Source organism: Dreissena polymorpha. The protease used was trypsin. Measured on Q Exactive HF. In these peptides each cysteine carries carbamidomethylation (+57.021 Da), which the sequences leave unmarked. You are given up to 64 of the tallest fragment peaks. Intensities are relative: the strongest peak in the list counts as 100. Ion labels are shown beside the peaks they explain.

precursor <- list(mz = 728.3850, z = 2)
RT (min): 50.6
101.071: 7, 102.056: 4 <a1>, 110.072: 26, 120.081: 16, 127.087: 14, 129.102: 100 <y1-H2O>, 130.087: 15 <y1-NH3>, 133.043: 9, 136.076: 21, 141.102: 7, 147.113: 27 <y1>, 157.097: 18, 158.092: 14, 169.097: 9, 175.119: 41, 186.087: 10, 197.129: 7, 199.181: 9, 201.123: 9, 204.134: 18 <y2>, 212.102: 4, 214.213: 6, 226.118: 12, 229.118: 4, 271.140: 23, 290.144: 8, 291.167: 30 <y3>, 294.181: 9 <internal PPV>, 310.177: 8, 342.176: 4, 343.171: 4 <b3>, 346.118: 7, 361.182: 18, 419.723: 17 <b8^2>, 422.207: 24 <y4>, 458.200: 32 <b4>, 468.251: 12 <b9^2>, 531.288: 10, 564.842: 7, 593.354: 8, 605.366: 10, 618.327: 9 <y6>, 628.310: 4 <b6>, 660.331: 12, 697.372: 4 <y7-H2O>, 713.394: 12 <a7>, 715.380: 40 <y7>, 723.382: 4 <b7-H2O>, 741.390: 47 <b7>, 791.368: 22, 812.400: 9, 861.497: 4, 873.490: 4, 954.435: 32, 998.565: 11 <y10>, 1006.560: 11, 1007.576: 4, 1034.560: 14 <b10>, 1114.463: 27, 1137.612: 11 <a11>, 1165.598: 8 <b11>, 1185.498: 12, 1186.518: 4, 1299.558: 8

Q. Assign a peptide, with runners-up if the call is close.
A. EGRN[Deamidated]GILPPVMSGK, 99%

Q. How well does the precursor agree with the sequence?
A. Theoretical m/z 728.3849; mass error +0.2 ppm.

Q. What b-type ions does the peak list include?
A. b3, b4, b6, b7, b8, b9, b10 and b11.

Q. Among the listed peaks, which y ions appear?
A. y1, y2, y3, y4, y6, y7 and y10.